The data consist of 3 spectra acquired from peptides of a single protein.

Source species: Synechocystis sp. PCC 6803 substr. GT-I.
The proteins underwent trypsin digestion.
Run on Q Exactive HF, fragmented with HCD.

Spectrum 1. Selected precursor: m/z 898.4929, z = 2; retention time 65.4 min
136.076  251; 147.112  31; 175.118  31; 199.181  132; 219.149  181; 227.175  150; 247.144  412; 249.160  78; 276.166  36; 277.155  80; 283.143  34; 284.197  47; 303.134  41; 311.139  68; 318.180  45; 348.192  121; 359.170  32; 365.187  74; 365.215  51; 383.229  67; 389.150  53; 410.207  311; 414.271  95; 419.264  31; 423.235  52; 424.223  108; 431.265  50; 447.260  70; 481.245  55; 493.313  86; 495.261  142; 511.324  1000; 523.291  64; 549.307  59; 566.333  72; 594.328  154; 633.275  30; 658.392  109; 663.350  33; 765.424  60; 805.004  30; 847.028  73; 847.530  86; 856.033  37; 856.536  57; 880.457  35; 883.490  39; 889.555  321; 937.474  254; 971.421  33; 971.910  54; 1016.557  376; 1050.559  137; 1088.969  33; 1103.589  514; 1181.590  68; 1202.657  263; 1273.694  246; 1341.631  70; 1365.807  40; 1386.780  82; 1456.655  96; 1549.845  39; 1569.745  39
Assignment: VFYLAVSPNFFPPGIK
ID confidence: very high
Could also be: none
Peak annotations:
m/z 147.112: y1
m/z 414.271: y4
m/z 511.324: y5
m/z 658.392: y6
m/z 1016.557: y9
m/z 1103.589: y10
m/z 1202.657: y11
m/z 1273.694: y12
m/z 1386.780: y13
m/z 1549.845: y14
m/z 247.144: b2
m/z 410.207: b3
m/z 523.291: b4
m/z 594.328: b5
m/z 219.149: a2
m/z 566.333: a5
m/z 249.160: int(YL-CO)
m/z 277.155: int(YL)
m/z 283.143: int(FY-CO)
m/z 284.197: int(LAV)
m/z 311.139: int(FY)
m/z 348.192: int(YLA)
m/z 359.170: int(PNF)
m/z 424.223: int(FYL)
m/z 447.260: int(YLAV)
m/z 495.261: int(FYLA)
m/z 136.076: imm(Y)
Another precursor seems to contribute: LLLDC(cam)MLGDQTLFTR (2+), giving y1 175.118, b2 227.175, y2 276.166, y3 423.235, y6 765.424, y7 880.457, y8 937.474, y9 1050.559, y11 1341.631, y12 1456.655, y13 1569.745

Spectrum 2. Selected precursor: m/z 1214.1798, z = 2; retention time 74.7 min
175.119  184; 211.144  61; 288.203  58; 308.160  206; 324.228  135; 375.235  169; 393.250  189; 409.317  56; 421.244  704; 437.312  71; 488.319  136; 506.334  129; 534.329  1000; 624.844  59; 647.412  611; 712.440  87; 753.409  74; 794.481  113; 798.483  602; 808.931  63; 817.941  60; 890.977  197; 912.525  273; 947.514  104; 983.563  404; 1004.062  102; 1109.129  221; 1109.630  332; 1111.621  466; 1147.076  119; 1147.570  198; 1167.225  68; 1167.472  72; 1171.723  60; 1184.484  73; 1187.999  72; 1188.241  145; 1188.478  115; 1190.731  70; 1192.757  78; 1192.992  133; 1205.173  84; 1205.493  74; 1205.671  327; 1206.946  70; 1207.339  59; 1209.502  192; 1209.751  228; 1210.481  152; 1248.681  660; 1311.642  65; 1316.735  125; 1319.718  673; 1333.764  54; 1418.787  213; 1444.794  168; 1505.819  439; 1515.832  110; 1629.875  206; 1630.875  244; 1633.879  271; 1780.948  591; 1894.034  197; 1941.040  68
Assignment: (pyro)-QVPLLIFQSVAHQANPNVLSLR
ID confidence: very high
Could also be: none
Peak annotations:
m/z 175.119: y1
m/z 288.203: y2
m/z 375.235: y3
m/z 488.319: y4
m/z 798.483: y7
m/z 912.525: y8
m/z 983.563: y9
m/z 1111.621: y10
m/z 1248.681: y11
m/z 624.844: y11^2
m/z 1319.718: y12
m/z 1418.787: y13
m/z 1505.819: y14
m/z 753.409: y14^2
m/z 1633.879: y15
m/z 1780.948: y16
m/z 890.977: y16^2
m/z 1894.034: y17
m/z 947.514: y17^2
m/z 1004.062: y18^2
m/z 1109.129: y20^2
m/z 308.160: b3
m/z 421.244: b4
m/z 534.329: b5
m/z 647.412: b6
m/z 794.481: b7
m/z 1316.735: b12
m/z 1444.794: b13
m/z 1515.832: b14
m/z 1629.875: b15
m/z 808.931: y15-NH3^2
m/z 393.250: a4
m/z 506.334: a5
m/z 1205.173: prec-H2O^2
m/z 1205.671: prec-NH3^2
m/z 211.144: int(PL)
m/z 324.228: int(PLL)
m/z 437.312: int(PLLI)
m/z 712.440: int(PLLIFQ)
m/z 1109.630: y20^2+i
m/z 1630.875: b15+i

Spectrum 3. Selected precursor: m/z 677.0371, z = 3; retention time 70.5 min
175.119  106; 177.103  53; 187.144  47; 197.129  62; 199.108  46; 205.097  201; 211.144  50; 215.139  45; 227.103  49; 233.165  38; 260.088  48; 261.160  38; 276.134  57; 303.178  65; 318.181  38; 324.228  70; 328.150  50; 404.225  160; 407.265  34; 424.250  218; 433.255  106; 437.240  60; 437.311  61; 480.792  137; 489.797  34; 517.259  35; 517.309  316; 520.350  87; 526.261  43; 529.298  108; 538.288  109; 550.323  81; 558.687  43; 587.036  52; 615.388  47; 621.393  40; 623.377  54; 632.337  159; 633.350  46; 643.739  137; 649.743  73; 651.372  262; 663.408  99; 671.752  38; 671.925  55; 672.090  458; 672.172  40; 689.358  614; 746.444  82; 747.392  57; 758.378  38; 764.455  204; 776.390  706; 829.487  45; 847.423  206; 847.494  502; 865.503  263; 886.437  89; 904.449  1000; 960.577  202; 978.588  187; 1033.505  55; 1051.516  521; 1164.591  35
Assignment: TPEPLILTIFGASGDLTQR
ID confidence: very high
Could also be: none
Peak annotations:
m/z 175.119: y1
m/z 303.178: y2
m/z 404.225: y3
m/z 517.309: y4
m/z 632.337: y5
m/z 689.358: y6
m/z 776.390: y7
m/z 847.423: y8
m/z 904.449: y9
m/z 1051.516: y10
m/z 526.261: y10^2
m/z 1164.591: y11
m/z 199.108: b2
m/z 328.150: b3
m/z 538.288: b5
m/z 651.372: b6
m/z 764.455: b7
m/z 865.503: b8
m/z 978.588: b9
m/z 758.378: y7-H2O
m/z 886.437: y9-H2O
m/z 1033.505: y10-H2O
m/z 517.259: y10-H2O^2
m/z 746.444: b7-H2O
m/z 847.494: b8-H2O
m/z 960.577: b9-H2O
m/z 623.377: a6
m/z 177.103: int(FG-CO)
m/z 187.144: int(LT-CO)
m/z 197.129: int(LT-H2O)
m/z 205.097: int(FG)
m/z 211.144: int(PL)
m/z 215.139: int(LT)
m/z 227.103: int(PE)
m/z 233.165: int(IF-CO)
m/z 260.088: int(SGD)
m/z 261.160: int(IF)
m/z 276.134: int(FGA)
m/z 318.181: int(IFG)
m/z 324.228: int(PLI)
m/z 437.240: int(PEPL)
m/z 437.311: int(PLIL)
m/z 550.323: int(PEPLI)
m/z 663.408: int(PEPLIL)

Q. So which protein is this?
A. Glucose-6-phosphate 1-dehydrogenase (zwf, P73411).

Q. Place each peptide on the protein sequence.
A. TPEPLILTIFGASGDLTQR (18-36), VFYLAVSPNFFPPGIK (132-147), QVPLLIFQSVAHQANPNVLSLR (374-395).

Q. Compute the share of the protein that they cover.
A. The sequence coverage is 57 of 509 residues, equal to 11%.